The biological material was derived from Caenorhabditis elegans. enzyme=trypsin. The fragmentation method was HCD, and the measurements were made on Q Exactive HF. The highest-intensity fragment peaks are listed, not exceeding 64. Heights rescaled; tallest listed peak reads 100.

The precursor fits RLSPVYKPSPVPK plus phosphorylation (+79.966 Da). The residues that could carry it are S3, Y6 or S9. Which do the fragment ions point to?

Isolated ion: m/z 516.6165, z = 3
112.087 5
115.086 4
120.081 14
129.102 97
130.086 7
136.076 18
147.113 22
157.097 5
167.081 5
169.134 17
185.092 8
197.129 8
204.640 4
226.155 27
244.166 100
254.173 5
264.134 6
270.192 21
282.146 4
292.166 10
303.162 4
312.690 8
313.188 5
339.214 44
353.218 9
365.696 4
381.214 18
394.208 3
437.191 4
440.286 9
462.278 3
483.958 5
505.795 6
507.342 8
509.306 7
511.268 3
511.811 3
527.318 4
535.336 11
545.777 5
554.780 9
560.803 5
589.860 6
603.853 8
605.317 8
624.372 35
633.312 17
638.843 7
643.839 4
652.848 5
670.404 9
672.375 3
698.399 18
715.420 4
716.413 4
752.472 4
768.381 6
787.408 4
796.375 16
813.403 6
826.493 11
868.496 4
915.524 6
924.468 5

Site: S3. Peptide: RLS(ph)PVYKPSPVPK. It is S3, and not Y6, that fits b3+ at 437.191, b5+ at 633.312 and y8+ at 915.524. Agreement with y6+ at 624.372, b5+ at 633.312 and b6+ at 796.375 is found for S3 but not for S9.

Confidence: high, 99%
Peak assignments: y2+ at 244.166 | y1-H2O+ at 129.102 | b3-H3PO4+ at 339.214 | y6+ at 624.372 | y2-H2O+ at 226.155 | y1+ at 147.113 | b2+ at 270.192 | int PSPV at 381.214 | b6-H3PO4+ at 698.399 | imm Y at 136.076 | b5+ at 633.312 | int PV-CO at 169.134 | b6+ at 796.375 | b5-H3PO4+ at 535.336 | b7-H3PO4+ at 826.493 | int YK at 292.166 | b9++ at 554.780 | y4+ at 440.286 | int PS at 185.092 | y6++ at 312.690 | int PV at 197.129 | a5+ at 605.317 | b11-H3PO4++ at 603.853 | y1-NH3+ at 130.086 | y5-H2O+ at 509.306 | int PSP-H2O at 264.134 | a6+ at 768.381 | b9-H3PO4++ at 505.795 | y8+ at 915.524 | int PS-CO at 157.097 | b7+ at 924.468 | int KPS at 313.188 | imm R-NH3 at 112.087 | int PS-H2O at 167.081 | b11++ at 652.848 | precursor-H3PO4+++ at 483.958 | b9-H2O++ at 545.777 | int PSP at 282.146 | y5+ at 527.318 | b11-H2O++ at 643.839 | y7+ at 752.472 | b3+ at 437.191 | b8++ at 511.268 | b8-H3PO4++ at 462.278 | int PVYKPS at 672.375